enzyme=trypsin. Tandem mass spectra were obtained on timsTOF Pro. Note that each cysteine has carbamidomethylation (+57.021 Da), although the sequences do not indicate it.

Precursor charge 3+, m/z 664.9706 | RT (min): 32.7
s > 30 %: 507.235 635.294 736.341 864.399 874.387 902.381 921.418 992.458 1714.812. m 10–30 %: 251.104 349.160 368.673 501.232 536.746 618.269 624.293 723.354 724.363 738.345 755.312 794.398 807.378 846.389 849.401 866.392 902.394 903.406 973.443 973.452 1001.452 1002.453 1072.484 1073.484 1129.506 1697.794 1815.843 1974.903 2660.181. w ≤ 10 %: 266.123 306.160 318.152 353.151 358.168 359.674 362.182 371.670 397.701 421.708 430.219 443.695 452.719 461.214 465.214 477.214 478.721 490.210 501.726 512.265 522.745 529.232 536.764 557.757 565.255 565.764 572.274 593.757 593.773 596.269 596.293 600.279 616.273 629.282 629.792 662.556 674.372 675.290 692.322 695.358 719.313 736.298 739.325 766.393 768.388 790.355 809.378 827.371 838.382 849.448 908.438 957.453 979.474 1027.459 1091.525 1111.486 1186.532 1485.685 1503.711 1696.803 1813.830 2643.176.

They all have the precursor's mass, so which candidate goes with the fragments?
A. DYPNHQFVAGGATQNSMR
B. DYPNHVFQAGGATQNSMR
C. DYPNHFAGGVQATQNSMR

Option A.

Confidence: 0.99
Assigned peaks: a2 = 251.104; internal HQ = 266.123; y2 = 306.160; y5²⁺ = 318.152; internal PNH = 349.160; y6-H2O²⁺ = 359.674; y6²⁺ = 368.673; y9²⁺ = 461.214; y4-NH3 = 490.210; b8²⁺ = 501.232; y4 = 507.235; internal HQFV = 512.265; b9²⁺ = 536.746; b10²⁺ = 565.255; y16³⁺ = 572.274; b11²⁺ = 593.773; y5-NH3 = 618.269; internal PNHQF = 624.293; b12²⁺ = 629.282; y5 = 635.294; y6-NH3 = 719.313; internal PNHQFV = 723.354; y6 = 736.341; b6 = 755.312; y7-NH3 = 790.355; y7 = 807.378; y15²⁺ = 809.378; y8-H2O = 846.389; y16-NH3²⁺ = 849.401; y8 = 864.399; a7 = 874.387; b7 = 902.381; y9-H2O = 903.406; y9 = 921.418; a8 = 973.452; y10 = 992.458; b8 = 1001.452; b9 = 1072.484; b9+i = 1073.484; y11 = 1091.525; b10-H2O = 1111.486; b10 = 1129.506; b11 = 1186.532; y14-H2O = 1485.685; y14 = 1503.711; y16-H2O = 1696.803; y16-NH3 = 1697.794; y16 = 1714.812